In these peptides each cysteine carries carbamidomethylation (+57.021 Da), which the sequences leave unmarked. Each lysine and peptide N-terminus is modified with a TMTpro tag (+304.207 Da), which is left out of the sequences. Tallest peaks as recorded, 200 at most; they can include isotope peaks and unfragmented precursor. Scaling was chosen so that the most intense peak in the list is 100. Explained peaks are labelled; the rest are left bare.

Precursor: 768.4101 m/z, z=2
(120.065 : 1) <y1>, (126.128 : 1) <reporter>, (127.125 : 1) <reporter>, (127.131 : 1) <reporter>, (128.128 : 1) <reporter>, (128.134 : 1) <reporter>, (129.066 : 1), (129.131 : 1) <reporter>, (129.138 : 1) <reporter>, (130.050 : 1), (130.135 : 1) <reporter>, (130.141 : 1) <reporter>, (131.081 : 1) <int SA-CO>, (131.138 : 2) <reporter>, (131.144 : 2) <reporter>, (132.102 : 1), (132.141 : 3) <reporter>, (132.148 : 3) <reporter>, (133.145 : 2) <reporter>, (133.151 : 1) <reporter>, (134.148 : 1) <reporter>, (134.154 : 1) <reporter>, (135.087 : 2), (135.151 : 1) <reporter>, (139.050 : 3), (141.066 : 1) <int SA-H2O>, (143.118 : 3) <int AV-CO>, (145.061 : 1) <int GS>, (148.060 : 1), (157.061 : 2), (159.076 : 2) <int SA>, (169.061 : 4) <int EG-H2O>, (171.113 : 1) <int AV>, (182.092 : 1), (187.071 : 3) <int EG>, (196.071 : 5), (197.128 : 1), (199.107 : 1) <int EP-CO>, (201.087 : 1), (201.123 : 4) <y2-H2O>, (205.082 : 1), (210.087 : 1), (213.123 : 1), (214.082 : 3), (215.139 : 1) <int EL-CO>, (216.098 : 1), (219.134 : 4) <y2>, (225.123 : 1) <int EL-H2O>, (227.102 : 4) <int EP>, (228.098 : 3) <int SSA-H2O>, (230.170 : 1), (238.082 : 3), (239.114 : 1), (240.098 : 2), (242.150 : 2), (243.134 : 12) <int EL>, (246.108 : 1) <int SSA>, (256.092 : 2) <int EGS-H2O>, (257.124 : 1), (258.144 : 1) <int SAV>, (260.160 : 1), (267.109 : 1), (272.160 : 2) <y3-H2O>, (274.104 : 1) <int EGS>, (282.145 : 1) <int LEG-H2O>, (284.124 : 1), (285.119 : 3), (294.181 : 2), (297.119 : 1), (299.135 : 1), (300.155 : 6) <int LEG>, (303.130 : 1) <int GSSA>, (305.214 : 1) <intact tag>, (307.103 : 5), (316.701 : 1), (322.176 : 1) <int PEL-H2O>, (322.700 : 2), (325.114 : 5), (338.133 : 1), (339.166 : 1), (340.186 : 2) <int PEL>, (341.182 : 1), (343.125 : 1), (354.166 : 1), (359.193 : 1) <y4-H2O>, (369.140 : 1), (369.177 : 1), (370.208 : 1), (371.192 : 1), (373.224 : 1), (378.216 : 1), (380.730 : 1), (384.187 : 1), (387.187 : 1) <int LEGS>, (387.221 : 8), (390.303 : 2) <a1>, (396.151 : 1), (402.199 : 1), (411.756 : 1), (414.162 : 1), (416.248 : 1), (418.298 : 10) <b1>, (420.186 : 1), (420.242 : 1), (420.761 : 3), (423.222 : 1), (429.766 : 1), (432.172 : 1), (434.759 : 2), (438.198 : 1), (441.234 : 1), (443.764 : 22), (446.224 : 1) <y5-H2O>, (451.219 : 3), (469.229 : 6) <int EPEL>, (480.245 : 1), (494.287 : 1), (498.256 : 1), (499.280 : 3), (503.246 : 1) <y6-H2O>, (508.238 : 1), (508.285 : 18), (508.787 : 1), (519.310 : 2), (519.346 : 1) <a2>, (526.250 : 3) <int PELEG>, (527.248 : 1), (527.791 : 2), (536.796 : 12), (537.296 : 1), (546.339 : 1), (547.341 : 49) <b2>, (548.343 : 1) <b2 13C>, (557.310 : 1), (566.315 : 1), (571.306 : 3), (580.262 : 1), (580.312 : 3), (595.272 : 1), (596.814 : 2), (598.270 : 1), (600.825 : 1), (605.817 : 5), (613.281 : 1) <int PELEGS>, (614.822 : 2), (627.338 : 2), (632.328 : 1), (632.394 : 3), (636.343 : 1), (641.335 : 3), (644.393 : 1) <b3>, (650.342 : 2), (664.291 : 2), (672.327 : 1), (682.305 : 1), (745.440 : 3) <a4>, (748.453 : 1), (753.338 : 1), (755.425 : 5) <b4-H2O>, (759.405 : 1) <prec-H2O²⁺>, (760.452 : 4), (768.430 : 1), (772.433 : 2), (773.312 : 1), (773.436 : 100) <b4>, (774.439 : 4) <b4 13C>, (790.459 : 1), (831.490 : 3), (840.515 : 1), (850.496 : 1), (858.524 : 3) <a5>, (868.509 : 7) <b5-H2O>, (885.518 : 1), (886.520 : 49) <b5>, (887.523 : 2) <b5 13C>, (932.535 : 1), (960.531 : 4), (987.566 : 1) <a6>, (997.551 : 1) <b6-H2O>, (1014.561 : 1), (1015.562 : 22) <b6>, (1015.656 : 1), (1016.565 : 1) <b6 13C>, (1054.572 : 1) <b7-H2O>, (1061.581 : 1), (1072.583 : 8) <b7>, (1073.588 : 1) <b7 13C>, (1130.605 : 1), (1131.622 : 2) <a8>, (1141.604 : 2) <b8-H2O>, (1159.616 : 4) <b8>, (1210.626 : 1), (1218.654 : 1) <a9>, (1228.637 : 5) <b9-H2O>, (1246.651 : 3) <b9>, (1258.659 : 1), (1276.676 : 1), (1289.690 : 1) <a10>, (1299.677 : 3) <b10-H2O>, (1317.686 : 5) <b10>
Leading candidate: IEPELEGSSAVT
How sure: 0.99
Precursor mass error: +0.4 ppm | Matched intensity: 66% | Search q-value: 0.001 | From protein: Glucose-6-phosphate isomerase (Gpi, P06745) | Residues: 525-536 | Precursor neutral mass: 1534.806 Da

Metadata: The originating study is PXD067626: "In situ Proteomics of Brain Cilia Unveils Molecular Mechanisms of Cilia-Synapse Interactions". Source organism: Mus musculus. Experimental condition: extract: streptavidin-enriched biotinylated proteins; fraction: fraction 1. The proteins had been digested by trypsin. Precursor fragmentation: HCD.